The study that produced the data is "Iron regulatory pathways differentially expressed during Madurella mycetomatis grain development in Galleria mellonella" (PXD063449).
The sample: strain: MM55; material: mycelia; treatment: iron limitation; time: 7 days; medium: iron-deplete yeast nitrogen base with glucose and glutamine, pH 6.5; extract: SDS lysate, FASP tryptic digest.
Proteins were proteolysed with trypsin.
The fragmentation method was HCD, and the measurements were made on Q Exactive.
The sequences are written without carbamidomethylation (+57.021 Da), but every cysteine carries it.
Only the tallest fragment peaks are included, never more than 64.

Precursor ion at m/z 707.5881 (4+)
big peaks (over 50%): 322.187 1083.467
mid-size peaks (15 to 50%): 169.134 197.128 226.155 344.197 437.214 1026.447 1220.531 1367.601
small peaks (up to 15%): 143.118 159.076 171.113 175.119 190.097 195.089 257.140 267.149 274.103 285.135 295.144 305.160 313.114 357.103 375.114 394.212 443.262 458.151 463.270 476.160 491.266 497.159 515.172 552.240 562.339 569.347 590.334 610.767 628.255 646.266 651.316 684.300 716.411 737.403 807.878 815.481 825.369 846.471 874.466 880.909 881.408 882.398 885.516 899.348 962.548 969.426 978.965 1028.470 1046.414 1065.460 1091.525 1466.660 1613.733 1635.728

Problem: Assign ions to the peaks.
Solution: {"175.12": "y1 +R", "322.19": "y2 +F", "437.21": "y3 +D", "552.24": "y4 +D", "651.32": "y5 +V", "825.37": "y7 +SS", "882.40": "y8 +G", "969.43": "y9 +S", "1026.45": "y10 +G", "1083.47": "y11 +G", "1220.53": "y12 +H", "610.77": "y12 2+", "1367.60": "y13 +F", "684.30": "y13 2+", "1466.66": "y14 +V", "1613.73": "y15 +F", "880.91": "y16 2+ +F", "978.97": "y18 2+ +PV", "171.11": "b2 +LG", "646.27": "b7", "305.16": "y2-NH3", "1065.46": "y11-H2O", "628.26": "b7-H2O", "143.12": "a2", "159.08": "int GT", "169.13": "int PV-CO", "195.09": "int HG", "197.13": "int PV", "226.16": "int PK", "257.14": "int FH-CO", "267.15": "int FF-CO", "274.10": "int TGD", "285.14": "int FH", "295.14": "int FF", "344.20": "int PVF", "375.11": "int GDSD", "394.21": "int VFF", "491.27": "int PVFF", "569.35": "int PKPVF", "590.33": "int PVFFV", "716.41": "int PKPVFF", "737.40": "int PVFFVF", "881.41": "y16 2+ isotope"}

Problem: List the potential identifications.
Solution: LGTGDSDPKPVFFVFHGGSGSSVDDFR (confident)

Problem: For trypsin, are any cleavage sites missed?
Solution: None were missed.

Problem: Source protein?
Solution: Fructose-bisphosphate aldolase (MMYC01_201349, G0Z837), residues 254 to 280.

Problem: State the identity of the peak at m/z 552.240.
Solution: Identity of m/z 552.240: y4 - the last 4 residues (DDFR), charge 1+.